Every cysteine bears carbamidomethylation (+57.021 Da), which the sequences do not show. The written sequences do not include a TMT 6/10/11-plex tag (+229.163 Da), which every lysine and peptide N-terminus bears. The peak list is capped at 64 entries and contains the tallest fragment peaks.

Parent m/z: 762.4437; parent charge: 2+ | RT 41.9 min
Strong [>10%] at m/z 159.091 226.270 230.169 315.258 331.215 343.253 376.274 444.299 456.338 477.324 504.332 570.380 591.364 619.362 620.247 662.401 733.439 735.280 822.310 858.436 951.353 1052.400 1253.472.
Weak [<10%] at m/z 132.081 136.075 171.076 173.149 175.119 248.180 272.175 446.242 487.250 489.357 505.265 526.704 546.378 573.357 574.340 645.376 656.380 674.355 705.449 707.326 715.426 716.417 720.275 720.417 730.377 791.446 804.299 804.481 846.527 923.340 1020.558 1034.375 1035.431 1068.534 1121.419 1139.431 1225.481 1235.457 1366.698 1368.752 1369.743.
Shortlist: {"LINYATN[Deamidated]GAK": "99%"}
Formula: C63[13C]8H116N14[15N]2O20; Theoretical neutral mass: 1522.8761 Da; Precursor mass error: -2.1 ppm; Protein: Spermatogenesis-associated protein 20 (SPATA20, Q8TB22); Position in protein: 528-537; Protein's organism: Homo sapiens
Matched peaks:
ion	m/z
imm(Y)	136.075
whole tag	230.169
a1	315.258
b1	343.253
y1	376.274
b2	456.338
y3	504.332
b3	570.380
y4	619.362
a4	705.449
b4-H2O	715.426
b4-NH3	716.417
y5	720.417
b4	733.439
y6	791.446
b5	804.481
b7	1020.558
y8	1068.534

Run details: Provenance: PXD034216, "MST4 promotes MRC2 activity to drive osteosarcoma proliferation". The sample was taken from Homo sapiens. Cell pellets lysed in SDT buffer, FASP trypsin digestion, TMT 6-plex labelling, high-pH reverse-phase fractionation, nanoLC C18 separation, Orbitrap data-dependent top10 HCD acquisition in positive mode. Recorded for this sample: strain: SaOS-2; material: osteosarcoma cells; tmt mix: MST4 overexpression and empty vector control, three replicates each. The proteins had been digested by trypsin. Instrument = Orbitrap Fusion; fragmentation = HCD.